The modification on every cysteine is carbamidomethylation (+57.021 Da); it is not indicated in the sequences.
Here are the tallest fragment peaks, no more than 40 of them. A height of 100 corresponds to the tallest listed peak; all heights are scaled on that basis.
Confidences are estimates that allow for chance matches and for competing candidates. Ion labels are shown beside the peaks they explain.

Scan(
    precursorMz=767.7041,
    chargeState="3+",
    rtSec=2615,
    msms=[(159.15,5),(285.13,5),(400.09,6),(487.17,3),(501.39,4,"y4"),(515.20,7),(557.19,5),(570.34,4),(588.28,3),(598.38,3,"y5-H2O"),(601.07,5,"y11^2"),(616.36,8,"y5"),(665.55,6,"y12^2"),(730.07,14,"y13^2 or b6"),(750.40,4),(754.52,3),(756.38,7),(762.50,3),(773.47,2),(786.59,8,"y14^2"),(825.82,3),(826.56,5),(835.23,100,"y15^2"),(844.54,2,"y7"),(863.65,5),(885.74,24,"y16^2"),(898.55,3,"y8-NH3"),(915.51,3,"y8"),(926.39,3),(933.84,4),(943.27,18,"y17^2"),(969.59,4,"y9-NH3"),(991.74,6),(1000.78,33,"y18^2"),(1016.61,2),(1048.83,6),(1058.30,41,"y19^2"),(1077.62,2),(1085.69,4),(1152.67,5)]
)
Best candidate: WDDDTPIEETLAALDDAVRR - 0.99
Mods: none
Calculated monoisotopic mass: 2300.0921 Da
Error: -0.7 ppm
Intensity explained: 73%
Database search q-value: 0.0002
Observed mass: 2300.090 Da

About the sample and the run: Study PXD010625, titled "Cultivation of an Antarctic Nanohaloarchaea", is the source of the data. Sample conditions: run type: fraction series; organism: Candidatus Nanohaloarchaeum antarcticus with Halorubrum lacusprofundi (enrichment co-culture); material: cells (whole cell protein extract); extract: SDS-PAGE gel slice, in-gel trypsin digest; fraction: gel slice below 52 kDa. Proteins were proteolysed with trypsin. The measurements were made on Orbitrap Fusion Lumos. Fragment tolerance: 0.5 m/z.